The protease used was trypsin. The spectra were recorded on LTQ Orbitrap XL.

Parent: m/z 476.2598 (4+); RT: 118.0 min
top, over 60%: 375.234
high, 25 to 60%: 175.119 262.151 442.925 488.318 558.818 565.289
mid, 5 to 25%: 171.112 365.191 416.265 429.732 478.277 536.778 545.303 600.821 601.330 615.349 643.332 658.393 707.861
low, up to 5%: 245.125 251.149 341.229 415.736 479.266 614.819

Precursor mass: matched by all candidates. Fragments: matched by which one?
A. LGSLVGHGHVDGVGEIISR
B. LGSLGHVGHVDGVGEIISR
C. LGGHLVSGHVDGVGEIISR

LGGHLVSGHVDGVGEIISR, candidate C.

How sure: confident, 99%
Ion assignments: 171.112 -> b_2, 175.119 -> y_1, 245.125 -> y_2-NH3, 251.149 -> int. HL, 262.151 -> y_2, 365.191 -> b_4, 375.234 -> y_3, 415.736 -> y_8(2+), 429.732 -> b_9(2+), 478.277 -> b_5, 479.266 -> b_10(2+), 488.318 -> y_4, 536.778 -> b_11(2+), 565.289 -> b_12(2+), 614.819 -> b_13(2+), 643.332 -> b_14(2+), 707.861 -> b_15(2+)